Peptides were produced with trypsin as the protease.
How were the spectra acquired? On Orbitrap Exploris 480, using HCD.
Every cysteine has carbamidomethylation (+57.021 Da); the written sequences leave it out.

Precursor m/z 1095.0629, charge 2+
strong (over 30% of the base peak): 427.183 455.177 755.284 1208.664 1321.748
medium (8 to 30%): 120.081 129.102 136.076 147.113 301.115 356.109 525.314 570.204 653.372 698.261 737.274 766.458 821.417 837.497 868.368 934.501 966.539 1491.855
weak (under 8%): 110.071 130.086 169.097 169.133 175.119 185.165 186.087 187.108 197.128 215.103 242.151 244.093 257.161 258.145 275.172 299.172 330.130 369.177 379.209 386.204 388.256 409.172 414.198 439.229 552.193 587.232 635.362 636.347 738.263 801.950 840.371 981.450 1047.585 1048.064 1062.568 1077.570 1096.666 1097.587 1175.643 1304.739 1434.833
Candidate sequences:
1. (pyro)-QEDVDQGILLEEAIQHLQK (confidence 0.99)
Mods: cyclisation to pyroglutamate on the N-terminus | Elemental formula: C95H153N25O34 | Calculated monoisotopic mass: 2188.1012 Da | Error: +4.6 ppm | Share of listed intensity explained: 83% | Bond coverage: 15 of 18 | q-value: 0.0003 | Neutral mass: 2188.111 Da
Fragment matches: 110.071 Imm-H, 129.102 y1-18, 130.086 y1-17, 147.113 y1, 186.087 int(QG), 187.108 int(DV-28), 215.103 int(DV), 242.151 int(IQ), 244.093 int(DQ), 257.161 y2-18, 258.145 y2-17, 275.172 y2, 299.172 int(QGI), 301.115 int(DQG), 330.130 int(DVD), 356.109 b3, 379.209 int(IQH), 388.256 y3, 414.198 int(DQGI), 427.183 a4, 455.177 b4, 525.314 y4, 552.193 b5-18, 570.204 b5, 636.347 y5-17, 653.372 y5, 698.261 b6, 737.274 b7-18, 738.263 b7-17, 755.284 b7, 766.458 y6, 801.950 y14-17^2+, 837.497 y7, 840.371 a8, 868.368 b8, 966.539 y8, 981.450 b9, 1077.570 y9-18, 1208.664 y10, 1321.748 y11, 1434.833 y12, 1491.855 y13